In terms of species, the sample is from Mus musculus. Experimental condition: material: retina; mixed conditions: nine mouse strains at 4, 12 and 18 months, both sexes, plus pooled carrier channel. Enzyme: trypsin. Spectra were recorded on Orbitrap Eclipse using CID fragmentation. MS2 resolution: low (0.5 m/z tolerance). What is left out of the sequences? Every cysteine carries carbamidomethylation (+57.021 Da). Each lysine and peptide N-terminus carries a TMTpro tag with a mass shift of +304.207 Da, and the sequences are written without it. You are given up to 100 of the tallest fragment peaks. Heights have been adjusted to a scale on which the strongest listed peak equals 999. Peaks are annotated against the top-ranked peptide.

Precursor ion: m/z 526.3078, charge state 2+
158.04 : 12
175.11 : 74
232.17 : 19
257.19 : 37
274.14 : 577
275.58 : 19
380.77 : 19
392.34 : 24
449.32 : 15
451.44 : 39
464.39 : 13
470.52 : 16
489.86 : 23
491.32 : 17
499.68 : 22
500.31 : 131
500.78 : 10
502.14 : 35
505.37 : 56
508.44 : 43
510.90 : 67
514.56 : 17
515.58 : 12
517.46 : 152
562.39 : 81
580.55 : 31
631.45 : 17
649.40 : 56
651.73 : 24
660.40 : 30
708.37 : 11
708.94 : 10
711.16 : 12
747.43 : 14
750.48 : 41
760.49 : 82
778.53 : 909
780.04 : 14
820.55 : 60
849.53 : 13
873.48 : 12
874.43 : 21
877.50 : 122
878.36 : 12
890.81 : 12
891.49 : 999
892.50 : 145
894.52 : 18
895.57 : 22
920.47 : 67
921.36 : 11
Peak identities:
| m/z | ion |
|---|---|
| 175.11 | y1 +R |
| 274.14 | y2 +V |
| 660.40 | y6 |
| 392.34 | b1 +S |
| 562.39 | b3 +GI |
| 649.40 | b4 +S |
| 778.53 | b5 +E |
| 877.50 | b6 +V |
| 257.19 | y2-NH3 |
| 760.49 | b5-H2O |
| 750.48 | a5 |
| 517.46 | precursor-H2O^2+ |
| 878.36 | b6 M+1 |
Sequence: SGISEVR
Confidence: 99%
Runners-up: nothing close
Mods: only the fixed ones
Formula: C38[13C]7H79N11[15N]2O15
Calculated mass: 1050.5994 Da
Precursor error: +1.6 ppm
Explained intensity: 51%
Bond coverage: 5 of 6
Source protein: Isoform 2 of Alpha-crystallin A chain (Cryaa, P24622-2)
Residues: 59-65
Taxon: Mus musculus
Neutral mass: 1050.601 Da
Order taken from the database: G2-I3